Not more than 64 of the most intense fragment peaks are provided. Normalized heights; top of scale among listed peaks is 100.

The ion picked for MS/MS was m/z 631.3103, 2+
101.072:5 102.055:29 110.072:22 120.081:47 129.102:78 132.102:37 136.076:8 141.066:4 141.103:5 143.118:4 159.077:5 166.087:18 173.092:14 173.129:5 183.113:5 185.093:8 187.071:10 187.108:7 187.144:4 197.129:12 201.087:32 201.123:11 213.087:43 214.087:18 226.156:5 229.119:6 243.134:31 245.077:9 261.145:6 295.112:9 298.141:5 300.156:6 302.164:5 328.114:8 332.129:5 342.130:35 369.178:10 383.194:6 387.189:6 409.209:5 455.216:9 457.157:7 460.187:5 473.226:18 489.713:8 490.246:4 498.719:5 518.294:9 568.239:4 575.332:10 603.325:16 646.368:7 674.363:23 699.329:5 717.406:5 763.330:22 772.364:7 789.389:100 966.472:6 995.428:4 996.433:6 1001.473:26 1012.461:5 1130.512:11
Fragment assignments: 132.102 y1, 261.145 y2, 473.226 y4, 490.246 b4, 603.325 b5, 302.164 b5²⁺, 674.363 b6, 789.389 b7, 1001.473 b9, 1130.512 b10, 243.134 y2-H2O, 455.216 y4-H2O, 575.332 a5, 646.368 a6, 300.156 internal-IAD, 328.114 internal-DPD, 342.130 internal-PDE, 457.157 internal-DPDE, 102.055 imm E, 120.081 imm F
ID: REFGIADPDEI
Reliability: very strong
Elemental formula: C55H84N14O20; Monoisotopic mass: 1260.5986 Da; Precursor mass error: +5.9 ppm; Intensity explained: 48%; Order taken from the database: R1-G4, P8-D9

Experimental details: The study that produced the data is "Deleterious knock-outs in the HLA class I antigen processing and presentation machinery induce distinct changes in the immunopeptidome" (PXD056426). The sample derives from Homo sapiens. Recorded for this sample: strain: HAP1; material: cultured cells; extract: HLA class I immunopeptides (W6/32 immunoprecipitation). Enzyme field: none; sample not digested. Fragmentation by HCD; spectra measured on Q Exactive HF.